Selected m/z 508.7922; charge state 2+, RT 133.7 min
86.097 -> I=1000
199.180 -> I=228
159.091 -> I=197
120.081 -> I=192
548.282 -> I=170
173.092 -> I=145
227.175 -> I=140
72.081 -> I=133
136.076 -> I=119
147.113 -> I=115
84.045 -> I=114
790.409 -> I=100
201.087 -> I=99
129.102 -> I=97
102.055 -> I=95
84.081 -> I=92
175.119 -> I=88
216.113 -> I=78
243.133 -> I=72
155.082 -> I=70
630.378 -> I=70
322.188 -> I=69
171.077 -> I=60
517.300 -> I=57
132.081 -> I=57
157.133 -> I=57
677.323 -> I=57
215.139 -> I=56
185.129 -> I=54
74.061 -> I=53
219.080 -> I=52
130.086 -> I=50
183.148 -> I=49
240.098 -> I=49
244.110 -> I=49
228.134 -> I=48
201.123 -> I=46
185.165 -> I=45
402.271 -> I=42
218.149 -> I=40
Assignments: Imm-L/I = 86.097; a2 = 199.180; Imm-F = 120.081; y4 = 548.282; b2 = 227.175; Imm-E-H2O = 84.045; y6 = 790.409; Imm-E = 102.055; y1 = 175.119; int. LE = 243.133; y2 = 322.188; y5 = 677.323; int. LE-CO = 215.139
Best candidate: ILLEPEFR
Probability: 98%
Chemical formula: C48H77N11O13 | Precursor error: -0.4 ppm | Intensity explained: 54% | Order not shown by the fragments: P5-E6

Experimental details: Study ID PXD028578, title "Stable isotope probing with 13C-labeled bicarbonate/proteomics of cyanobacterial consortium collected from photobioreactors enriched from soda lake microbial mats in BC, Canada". The sample comes from Phormidium sp. OSCR. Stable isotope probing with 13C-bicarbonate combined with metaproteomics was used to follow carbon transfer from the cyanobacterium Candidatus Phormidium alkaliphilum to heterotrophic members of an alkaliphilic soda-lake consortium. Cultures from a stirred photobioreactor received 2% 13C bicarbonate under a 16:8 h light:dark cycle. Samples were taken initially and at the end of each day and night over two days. Sample details: material: cell pellet; treatment: 13C-bicarbonate (2% 13C); setting: stirred photobioreactor, 16:8 h light:dark. enzyme=trypsin. Instrument and fragmentation method: Q Exactive, HCD.